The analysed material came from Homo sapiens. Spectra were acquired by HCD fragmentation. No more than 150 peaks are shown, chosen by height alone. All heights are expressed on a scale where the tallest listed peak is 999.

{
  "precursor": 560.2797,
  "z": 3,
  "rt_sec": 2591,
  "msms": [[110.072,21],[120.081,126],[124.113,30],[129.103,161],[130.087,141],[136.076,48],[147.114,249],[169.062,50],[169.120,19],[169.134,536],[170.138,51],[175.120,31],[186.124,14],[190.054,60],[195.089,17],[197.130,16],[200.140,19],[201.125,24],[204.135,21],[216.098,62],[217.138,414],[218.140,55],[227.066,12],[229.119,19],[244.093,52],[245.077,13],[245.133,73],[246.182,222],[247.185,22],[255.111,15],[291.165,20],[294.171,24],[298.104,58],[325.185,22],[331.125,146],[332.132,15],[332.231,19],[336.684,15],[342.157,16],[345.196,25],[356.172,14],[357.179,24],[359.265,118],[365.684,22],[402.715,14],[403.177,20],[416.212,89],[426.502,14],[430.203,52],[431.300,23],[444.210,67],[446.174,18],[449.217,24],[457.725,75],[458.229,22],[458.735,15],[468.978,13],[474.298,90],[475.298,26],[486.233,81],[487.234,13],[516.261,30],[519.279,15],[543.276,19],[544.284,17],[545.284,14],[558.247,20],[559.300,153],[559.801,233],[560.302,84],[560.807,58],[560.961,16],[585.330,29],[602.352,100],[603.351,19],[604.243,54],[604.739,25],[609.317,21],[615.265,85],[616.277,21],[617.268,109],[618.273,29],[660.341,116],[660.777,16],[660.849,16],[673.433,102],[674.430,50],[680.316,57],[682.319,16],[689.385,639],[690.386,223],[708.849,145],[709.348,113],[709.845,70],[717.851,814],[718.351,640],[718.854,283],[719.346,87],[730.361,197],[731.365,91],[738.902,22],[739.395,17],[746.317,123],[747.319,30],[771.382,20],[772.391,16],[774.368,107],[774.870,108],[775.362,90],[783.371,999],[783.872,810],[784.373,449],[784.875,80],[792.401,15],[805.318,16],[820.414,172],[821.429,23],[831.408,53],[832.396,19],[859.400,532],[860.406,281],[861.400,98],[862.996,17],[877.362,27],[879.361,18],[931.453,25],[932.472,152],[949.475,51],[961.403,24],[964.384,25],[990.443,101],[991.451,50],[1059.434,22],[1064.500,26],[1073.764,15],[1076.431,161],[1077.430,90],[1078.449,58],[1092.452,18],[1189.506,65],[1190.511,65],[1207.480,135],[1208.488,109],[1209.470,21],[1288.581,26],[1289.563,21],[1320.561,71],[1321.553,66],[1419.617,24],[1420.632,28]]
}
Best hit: LMDRVDEMSQDIVK (99%)
Explained intensity: 67%; Cleavages seen: 13 of 13; Organism: Homo sapiens; Measured neutral mass: 1677.817 Da
What each peak is: 129.103 y1-H2O, 130.087 y1-NH3, 147.114 y1, 201.125 int DI-CO, 216.098 int SQ, 217.138 a2, 218.140 a2+i, 227.066 int DE-H2O, 229.119 int DI, 244.093 int QD, 245.077 int DE, 245.133 b2, 246.182 y2, 247.185 y2+i, 331.125 int SQD, 336.684 y6-NH3^2, 345.196 y6^2, 357.179 int QDI, 359.265 y3, 365.684 b6^2, 403.177 int MDR, 430.203 b7^2, 444.210 int SQDI, 474.298 y4, 475.298 y4+i, 486.233 int DRVD, 487.234 int DRVD+i, 516.261 b4, 585.330 y5-NH3, 602.352 y5, 603.351 y5+i, 660.341 y11^2, 660.777 b11^2, 689.385 y6, 690.386 y6+i, 708.849 y12-H2O^2, 709.348 y12-H2O^2+i, 709.845 y12-H2O^2+2i, 717.851 y12^2, 718.351 y12^2+i, 718.854 y12^2+2i, 730.361 b6, 731.365 b6+i, 774.368 y13-H2O^2, 774.870 y13-H2O^2+i, 783.371 y13^2, 783.872 y13^2+i, 784.373 y13^2+2i, 784.875 y13^2+3i, 831.408 a7, 859.400 b7, 860.406 b7+i, 931.453 y8-H2O, 949.475 y8, 990.443 b8, 991.451 b8+i, 1064.500 y9, 1320.561 b11, 1321.553 b11+i